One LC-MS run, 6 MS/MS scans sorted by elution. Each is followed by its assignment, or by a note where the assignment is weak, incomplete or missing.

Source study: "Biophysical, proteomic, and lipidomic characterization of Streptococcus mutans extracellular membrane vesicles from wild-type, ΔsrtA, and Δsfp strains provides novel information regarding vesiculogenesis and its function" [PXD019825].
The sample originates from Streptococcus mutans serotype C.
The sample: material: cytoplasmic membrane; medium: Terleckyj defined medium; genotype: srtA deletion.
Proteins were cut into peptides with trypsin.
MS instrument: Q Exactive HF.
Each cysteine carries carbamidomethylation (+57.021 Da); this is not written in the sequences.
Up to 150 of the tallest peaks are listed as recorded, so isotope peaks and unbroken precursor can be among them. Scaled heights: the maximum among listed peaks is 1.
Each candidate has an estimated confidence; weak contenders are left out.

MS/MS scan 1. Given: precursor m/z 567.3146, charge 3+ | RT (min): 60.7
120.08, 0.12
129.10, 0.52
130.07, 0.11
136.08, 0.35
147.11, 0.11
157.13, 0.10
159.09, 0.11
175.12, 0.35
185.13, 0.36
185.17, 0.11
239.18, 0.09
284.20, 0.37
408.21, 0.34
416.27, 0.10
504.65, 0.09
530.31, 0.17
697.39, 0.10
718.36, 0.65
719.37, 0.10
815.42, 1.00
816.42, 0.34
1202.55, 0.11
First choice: no peptide assigned

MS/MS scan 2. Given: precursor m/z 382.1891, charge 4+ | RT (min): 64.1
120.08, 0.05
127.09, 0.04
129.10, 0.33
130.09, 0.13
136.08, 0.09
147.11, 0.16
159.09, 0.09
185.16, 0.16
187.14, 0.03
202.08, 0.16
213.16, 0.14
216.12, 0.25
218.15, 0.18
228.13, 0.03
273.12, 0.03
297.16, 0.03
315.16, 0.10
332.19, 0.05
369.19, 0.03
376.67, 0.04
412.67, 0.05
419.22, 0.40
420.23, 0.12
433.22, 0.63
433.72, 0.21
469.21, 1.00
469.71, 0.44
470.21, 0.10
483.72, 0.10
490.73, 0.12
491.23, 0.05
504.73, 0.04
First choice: not identified

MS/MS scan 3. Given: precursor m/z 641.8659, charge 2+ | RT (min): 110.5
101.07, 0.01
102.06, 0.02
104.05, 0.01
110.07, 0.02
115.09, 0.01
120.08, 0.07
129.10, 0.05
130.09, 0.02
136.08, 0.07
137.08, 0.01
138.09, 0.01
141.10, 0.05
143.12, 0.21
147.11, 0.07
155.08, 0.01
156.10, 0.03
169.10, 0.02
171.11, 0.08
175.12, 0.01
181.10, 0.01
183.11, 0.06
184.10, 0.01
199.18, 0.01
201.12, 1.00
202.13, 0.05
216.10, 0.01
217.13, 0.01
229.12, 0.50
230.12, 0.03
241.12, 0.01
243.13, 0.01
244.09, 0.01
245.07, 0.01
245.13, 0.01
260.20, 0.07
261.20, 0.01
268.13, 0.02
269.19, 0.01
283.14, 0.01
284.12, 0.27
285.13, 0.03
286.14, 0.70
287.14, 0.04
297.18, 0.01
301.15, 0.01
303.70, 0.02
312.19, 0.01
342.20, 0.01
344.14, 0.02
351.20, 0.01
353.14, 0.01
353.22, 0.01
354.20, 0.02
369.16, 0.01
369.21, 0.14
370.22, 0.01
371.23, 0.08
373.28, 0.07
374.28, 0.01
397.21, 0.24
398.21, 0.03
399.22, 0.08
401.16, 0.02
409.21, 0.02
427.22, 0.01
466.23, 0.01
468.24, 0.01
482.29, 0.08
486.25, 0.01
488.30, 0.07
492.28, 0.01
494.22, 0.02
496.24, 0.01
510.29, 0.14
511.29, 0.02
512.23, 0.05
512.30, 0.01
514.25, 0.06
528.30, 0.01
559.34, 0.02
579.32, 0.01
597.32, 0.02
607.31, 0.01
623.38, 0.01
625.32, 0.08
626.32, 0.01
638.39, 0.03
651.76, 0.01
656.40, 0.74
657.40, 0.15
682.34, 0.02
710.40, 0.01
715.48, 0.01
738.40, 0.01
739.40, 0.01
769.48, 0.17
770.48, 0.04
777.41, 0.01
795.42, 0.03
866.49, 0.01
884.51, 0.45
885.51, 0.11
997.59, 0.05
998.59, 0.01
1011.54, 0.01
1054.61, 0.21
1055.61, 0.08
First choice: not identified

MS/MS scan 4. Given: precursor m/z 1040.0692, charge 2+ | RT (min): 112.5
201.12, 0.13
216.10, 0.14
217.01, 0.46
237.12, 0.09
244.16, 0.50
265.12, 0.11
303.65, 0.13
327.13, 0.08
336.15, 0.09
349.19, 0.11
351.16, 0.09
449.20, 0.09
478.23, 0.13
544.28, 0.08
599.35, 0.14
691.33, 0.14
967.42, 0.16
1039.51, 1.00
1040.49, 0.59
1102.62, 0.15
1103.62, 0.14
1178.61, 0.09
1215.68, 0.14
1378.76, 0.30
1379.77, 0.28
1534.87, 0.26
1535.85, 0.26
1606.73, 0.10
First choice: unidentified

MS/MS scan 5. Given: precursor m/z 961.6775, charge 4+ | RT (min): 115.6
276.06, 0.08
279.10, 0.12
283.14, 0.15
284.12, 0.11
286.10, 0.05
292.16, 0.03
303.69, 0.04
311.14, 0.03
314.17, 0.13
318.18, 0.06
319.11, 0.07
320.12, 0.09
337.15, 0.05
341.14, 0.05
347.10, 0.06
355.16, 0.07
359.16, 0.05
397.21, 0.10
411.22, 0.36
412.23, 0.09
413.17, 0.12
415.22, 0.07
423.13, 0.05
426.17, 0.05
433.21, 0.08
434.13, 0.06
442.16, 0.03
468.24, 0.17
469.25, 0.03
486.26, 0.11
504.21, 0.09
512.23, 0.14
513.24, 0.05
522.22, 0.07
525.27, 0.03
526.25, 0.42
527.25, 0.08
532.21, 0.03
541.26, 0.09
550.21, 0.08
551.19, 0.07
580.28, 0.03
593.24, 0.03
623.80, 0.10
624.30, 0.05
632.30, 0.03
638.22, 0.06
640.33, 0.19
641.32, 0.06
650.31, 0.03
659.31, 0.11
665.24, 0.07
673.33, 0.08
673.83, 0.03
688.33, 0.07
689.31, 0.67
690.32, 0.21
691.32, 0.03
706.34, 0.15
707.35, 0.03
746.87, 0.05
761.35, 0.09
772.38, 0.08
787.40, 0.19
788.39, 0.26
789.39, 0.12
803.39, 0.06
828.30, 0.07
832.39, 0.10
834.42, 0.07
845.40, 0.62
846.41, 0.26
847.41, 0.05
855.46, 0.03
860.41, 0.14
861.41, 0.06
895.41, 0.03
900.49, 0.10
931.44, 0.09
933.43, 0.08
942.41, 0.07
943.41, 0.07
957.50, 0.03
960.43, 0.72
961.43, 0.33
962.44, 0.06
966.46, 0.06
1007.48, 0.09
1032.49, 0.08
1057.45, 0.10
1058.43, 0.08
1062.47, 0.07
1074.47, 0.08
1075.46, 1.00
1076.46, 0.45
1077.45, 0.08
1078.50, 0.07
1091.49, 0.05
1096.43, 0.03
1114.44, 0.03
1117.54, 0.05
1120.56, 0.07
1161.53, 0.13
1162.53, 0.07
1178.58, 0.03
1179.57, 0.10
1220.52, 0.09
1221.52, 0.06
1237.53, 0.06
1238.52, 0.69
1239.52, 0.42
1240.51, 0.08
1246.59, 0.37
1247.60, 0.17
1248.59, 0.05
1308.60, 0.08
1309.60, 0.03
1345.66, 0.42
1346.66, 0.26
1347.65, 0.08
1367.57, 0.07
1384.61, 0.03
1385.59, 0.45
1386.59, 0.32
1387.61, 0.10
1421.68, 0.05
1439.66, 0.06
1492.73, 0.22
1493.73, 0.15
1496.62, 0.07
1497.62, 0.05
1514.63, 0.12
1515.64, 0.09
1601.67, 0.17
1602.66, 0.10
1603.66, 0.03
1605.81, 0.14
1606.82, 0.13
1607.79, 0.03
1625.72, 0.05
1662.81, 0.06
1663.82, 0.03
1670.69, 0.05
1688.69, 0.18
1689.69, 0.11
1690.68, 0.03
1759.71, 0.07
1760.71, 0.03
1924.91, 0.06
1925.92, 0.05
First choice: no reliable match

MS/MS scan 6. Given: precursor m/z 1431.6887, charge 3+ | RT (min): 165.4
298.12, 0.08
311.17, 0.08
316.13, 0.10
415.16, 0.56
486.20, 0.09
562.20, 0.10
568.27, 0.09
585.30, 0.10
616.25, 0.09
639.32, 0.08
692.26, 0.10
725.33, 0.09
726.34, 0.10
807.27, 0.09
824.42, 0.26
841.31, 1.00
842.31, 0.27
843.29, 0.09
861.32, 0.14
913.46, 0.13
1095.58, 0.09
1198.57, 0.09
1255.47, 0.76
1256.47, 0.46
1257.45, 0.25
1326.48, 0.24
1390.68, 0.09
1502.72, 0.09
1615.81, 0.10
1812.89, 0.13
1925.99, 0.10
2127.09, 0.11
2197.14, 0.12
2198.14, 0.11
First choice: no reliable match